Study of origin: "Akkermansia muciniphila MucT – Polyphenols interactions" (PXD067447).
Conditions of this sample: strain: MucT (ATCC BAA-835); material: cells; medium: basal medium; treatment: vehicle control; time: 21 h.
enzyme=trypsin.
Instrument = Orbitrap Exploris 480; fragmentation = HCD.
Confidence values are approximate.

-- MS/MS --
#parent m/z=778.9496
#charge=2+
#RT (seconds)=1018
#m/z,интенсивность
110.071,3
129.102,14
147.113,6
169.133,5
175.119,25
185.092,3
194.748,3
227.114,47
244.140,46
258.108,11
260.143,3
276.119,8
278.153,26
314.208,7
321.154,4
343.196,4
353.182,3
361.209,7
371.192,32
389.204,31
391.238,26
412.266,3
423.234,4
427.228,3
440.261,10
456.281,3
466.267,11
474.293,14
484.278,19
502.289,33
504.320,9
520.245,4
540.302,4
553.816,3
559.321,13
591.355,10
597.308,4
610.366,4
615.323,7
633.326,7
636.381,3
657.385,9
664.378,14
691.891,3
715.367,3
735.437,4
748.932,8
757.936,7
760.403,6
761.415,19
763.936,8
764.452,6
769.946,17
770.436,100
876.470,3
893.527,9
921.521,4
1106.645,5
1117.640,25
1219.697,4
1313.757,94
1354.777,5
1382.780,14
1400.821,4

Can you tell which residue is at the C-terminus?
That is arginine (R).

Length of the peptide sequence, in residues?
It has 14 residues.

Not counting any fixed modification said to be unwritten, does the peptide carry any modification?
No reportable modification.

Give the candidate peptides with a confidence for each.
SRPVPVKEAAALYR, probability 99%

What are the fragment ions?
175.119 -> y1 | 664.378 -> y6 | 921.521 -> y8 | 1117.640 -> y10 | 559.321 -> y10^2 | 1313.757 -> y12 | 657.385 -> y12^2 | 735.437 -> y13^2 | 244.140 -> b2 | 440.261 -> b4 | 636.381 -> b6 | 893.527 -> b8 | 1106.645 -> b11 | 553.816 -> b11^2 | 1219.697 -> b12 | 610.366 -> b12^2 | 1382.780 -> b13 | 691.891 -> b13^2 | 321.154 -> y2-NH3 | 502.289 -> y9-NH3^2 | 227.114 -> b2-NH3 | 423.234 -> b4-NH3 | 412.266 -> a4 | 1354.777 -> a13 | 769.946 -> precursor-H2O^2 | 770.436 -> precursor-NH3^2

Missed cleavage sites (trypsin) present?
1: after K7.